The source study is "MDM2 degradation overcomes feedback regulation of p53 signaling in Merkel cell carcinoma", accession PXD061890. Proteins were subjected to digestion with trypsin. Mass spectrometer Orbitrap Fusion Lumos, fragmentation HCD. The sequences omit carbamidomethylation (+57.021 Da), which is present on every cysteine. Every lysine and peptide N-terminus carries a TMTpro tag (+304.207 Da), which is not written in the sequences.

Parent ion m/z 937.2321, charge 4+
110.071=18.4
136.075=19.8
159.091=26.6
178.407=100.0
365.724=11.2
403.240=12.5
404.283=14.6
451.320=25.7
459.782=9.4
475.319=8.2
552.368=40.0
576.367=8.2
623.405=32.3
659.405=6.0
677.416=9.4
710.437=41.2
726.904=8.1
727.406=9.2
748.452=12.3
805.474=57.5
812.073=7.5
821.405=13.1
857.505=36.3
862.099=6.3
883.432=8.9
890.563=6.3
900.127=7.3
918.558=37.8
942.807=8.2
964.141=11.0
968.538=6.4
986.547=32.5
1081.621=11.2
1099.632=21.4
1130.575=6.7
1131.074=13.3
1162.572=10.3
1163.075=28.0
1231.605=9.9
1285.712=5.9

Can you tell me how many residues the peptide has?
Residues: 28.

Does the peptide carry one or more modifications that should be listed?
Yes, as follows: oxidation on M13.

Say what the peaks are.
110.071: immonium H | 136.075: immonium Y | 159.091: immonium W | 404.283: b1 | 451.320: y1 | 475.319: b2 | 552.368: y2 | 576.367: b3 | 623.405: y3 | 659.405: b4-H2O | 677.416: b4 | 710.437: y4 | 748.452: b5 | 805.474: b6 | 857.505: y5 | 890.563: a7 | 918.558: b7 | 968.538: y6-H2O | 986.547: y6 | 1081.621: b8 | 1099.632: y7 | 1162.572: b19++ | 1163.075: b19++ M+1 | 1285.712: y8

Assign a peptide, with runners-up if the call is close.
VATTAGLYGSNLM[Oxidation]EHTEIDHWLEFSATK
Est. probability: 0.99

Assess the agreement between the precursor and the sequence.
The calculated value is m/z 937.2311, and the resulting error is +1.0 ppm.

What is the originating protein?
Bifunctional glutamate/proline--tRNA ligase (EPRS1, P07814), residues 61 to 88.

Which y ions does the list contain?
y1, y2, y3, y4, y5, y6, y7 and y8.